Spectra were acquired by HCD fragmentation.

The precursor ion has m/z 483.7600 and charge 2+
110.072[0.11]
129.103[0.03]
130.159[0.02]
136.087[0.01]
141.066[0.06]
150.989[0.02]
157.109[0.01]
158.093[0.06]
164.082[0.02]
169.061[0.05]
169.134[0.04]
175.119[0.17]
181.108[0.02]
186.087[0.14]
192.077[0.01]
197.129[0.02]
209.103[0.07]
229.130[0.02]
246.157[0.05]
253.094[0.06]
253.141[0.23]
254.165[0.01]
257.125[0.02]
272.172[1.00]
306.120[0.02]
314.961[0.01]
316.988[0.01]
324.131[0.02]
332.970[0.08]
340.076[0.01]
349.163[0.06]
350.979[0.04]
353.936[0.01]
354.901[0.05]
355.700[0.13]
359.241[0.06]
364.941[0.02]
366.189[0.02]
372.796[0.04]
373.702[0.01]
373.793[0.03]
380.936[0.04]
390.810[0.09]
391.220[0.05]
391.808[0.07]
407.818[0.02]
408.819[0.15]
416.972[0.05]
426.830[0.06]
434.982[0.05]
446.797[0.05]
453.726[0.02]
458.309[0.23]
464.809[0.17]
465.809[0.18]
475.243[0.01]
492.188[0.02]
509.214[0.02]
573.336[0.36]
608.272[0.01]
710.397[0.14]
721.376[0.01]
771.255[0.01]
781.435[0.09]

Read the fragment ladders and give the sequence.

For precursor m/z 483.7600 and charge 2+: neutral mass 965.505 Da.

The y series goes from the C-terminus, and its starting value is water plus a proton (19.018):
y1 175.119: +156.101 = R
y2 246.157: +71.038 = A
y3 359.241: +113.084 = L/I
y4 458.309: +99.068 = V
y5 573.336: +115.027 = D
y6 710.397: +137.061 = H
y7 781.435: +71.038 = A
Final y -> MH+: 185.08 = possibly A + N, or G + Q

For the b series, read from the N-terminus and start from a proton (1.007):
b2 186.087: +185.080 = possibly A + N, or G + Q
b3 257.125: +71.038 = A
b5 509.214: +252.089 = possibly D + H

So far the sequence reads (185.080 Da)AHDVLAR, with masses in place of the unread parts. Read L as L or I.

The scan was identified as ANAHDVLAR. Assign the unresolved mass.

AN weighs 185.080, for the gap of 185.080.
Total: 965.504 Da calculated, 965.505 Da from the precursor.

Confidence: high, 99%
Fragment assignments: 175.119 (y1) | 246.157 (y2) | 359.241 (y3) | 458.309 (y4) | 573.336 (y5) | 710.397 (y6) | 355.700 (y6 2+) | 781.435 (y7) | 391.220 (y7 2+) | 186.087 (b2) | 257.125 (b3) | 509.214 (b5) | 157.109 (y1-H2O) | 169.061 (b2-NH3) | 492.188 (b5-NH3) | 158.093 (a2) | 229.130 (a3) | 475.243 (precursor-NH3 2+) | 324.131 (internal AHD) | 110.072 (imm. H)